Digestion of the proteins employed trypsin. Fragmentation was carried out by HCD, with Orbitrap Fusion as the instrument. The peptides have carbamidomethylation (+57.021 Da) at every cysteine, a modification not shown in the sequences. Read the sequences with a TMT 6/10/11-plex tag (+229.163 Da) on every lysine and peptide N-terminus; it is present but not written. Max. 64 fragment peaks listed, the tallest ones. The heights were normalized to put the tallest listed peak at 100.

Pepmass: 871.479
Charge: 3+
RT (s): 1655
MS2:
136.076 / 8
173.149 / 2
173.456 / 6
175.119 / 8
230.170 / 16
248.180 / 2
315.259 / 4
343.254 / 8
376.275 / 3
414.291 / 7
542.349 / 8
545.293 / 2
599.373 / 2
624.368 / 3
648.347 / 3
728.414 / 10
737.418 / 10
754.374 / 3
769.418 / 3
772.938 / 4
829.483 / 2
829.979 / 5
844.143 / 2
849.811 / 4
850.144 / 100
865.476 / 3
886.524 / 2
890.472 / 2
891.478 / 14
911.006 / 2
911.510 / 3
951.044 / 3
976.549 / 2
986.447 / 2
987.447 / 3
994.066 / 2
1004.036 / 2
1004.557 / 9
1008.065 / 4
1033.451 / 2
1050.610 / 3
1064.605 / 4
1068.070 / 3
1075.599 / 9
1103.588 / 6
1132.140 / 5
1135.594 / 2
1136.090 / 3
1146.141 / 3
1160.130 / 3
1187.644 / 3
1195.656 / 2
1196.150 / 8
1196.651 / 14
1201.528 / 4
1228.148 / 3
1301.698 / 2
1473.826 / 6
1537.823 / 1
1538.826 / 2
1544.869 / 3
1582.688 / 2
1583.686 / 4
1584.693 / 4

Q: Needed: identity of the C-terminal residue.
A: R = arginine.

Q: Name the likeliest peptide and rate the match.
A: LAQGEYIAPEKIENIYM(+15.99)R
Confidence: 99%

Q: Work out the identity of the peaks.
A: imm(Y) 136.08 | y1 175.12 | cleaved tag 230.17 | a1 315.26 | b1 343.25 | b2 414.29 | b3 542.35 | b4 599.37 | y5-CH4SO 648.35 | b5 728.41 | y10-CH4SO++ 737.42 | y10++ 769.42 | b11++ 829.98 | p-CH4SO+++ 850.14 | p-H2O+++ 865.48 | b12++ 886.52 | y7-CH4SO 890.47 | b6 891.48 | b13++ 951.04 | b7 1004.56 | b14++ 1008.07 | b15++ 1064.61 | b8 1075.60 | y17-CH4SO++ 1103.59 | y17++ 1135.59 | y17++ M+1 1136.09 | b16++ 1146.14 | b10 1301.70 | y10-CH4SO 1473.83 | y10 1537.82 | y10 M+1 1538.83 | y11-CH4SO 1544.87

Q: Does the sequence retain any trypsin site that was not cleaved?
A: Missed sites: 1, after K11.

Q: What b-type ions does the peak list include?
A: b1, b2, b3, b4, b5, b6, b7, b8, b10, b11, b12, b13, b14, b15 and b16.

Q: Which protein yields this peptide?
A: Long-chain-fatty-acid--CoA ligase 1 (ACSL1, P33121), residues 562 to 579.

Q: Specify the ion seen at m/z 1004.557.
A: The identity of the m/z 1004.557 peak is b7: the first 7 residues (LAQGEYI), charge 1+.